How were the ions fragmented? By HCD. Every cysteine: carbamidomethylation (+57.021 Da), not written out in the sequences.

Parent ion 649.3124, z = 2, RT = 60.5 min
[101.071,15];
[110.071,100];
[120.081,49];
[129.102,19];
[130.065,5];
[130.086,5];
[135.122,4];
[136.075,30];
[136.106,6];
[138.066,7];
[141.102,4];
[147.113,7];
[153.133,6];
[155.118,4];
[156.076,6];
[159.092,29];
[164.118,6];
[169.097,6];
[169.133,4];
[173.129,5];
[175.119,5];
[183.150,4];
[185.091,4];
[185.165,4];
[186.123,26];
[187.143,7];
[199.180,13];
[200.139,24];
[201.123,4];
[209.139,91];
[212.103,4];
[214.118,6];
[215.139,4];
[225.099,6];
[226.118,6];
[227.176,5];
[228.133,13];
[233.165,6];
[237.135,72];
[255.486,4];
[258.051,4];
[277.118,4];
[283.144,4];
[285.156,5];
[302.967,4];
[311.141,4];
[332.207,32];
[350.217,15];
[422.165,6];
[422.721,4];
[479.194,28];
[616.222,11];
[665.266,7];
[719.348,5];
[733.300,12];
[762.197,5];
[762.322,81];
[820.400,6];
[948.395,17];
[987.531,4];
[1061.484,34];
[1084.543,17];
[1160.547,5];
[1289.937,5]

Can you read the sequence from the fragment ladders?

Precursor at m/z 649.3124 and 2+, hence neutral mass 1296.610 Da.

Take water plus a proton (19.018) as the start and read the y series from the C-terminus:
y1 147.113: +128.095 = K
y3 422.165: +275.052 = a gap consistent with C(+57.02) + D
y4 479.194: +57.029 = G
y5 665.266: +186.072 = W
y6 762.322: +97.056 = P
y7 948.395: +186.073 = W
y8 1061.484: +113.089 = L/I
y9 1160.547: +99.063 = V
From the end of the y ladder to the whole peptide (MH+): 137.07 = H

Start at 1.007 (a proton) and follow the b series from the N-terminus:
b2 237.135: +236.128 = a gap consistent with H + V
b3 350.217: +113.082 = L/I

Reading, N- to C-terminus: HVLWPWG(275.052 Da)K (unresolved stretches are given as masses). Each L may be isoleucine.

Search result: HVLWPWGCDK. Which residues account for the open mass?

275.052 = C[Carbamidomethyl]D (calculated 275.058)
Total: 1296.607 Da calculated, 1296.610 Da from the precursor.

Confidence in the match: confident, 99%
Annotation:
  147.113 y1
  422.165 y3
  479.194 y4
  665.266 y5
  762.322 y6
  948.395 y7
  1061.484 y8
  1160.547 y9
  237.135 b2
  350.217 b3
  129.102 y1-H2O
  130.086 y1-NH3
  332.207 b3-H2O
  209.139 a2
  110.071 immonium H
  159.092 immonium W